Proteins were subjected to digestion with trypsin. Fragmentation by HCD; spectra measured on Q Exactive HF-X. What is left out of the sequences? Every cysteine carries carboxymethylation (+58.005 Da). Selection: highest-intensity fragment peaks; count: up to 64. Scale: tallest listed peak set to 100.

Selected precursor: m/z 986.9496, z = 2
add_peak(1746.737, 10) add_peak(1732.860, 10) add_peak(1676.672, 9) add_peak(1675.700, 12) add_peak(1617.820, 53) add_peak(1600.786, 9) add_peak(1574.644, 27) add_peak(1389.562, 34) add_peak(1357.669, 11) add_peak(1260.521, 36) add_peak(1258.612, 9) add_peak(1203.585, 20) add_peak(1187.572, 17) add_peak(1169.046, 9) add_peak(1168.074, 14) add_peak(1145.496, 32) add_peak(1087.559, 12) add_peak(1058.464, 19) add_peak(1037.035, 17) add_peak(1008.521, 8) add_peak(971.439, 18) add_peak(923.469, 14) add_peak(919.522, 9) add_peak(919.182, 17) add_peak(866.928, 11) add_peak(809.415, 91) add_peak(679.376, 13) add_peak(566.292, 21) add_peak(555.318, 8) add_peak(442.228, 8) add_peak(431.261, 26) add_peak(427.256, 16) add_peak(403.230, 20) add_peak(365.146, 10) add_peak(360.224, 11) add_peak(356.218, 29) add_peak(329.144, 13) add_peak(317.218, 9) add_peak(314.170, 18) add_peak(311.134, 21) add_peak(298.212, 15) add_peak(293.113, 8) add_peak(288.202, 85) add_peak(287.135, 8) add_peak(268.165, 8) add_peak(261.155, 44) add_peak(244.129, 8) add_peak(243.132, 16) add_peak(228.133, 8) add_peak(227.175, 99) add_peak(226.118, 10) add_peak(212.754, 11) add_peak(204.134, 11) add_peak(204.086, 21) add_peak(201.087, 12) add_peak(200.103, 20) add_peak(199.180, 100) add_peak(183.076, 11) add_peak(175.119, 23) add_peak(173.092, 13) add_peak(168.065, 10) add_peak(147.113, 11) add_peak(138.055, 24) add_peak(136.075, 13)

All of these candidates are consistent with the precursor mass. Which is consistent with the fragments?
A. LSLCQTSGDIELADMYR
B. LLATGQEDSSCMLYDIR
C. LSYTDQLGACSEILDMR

B, namely LLATGQEDSSCMLYDIR. Matched b and y ions stand at 1 for A, 15 for B and 1 for C.

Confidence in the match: very strong, 99%
Ion assignments:
- imm. Y, 136.075
- internal AT, 173.092
- y1, 175.119
- a2, 199.180
- b2, 227.175
- internal TGQ, 287.135
- y2, 288.202
- b3, 298.212
- y3, 403.230
- y4, 566.292
- y5, 679.376
- y7, 971.439
- y8, 1058.464
- y9, 1145.496
- y10, 1260.521
- y11, 1389.562
- y13, 1574.644
- y14, 1675.700
- y15, 1746.737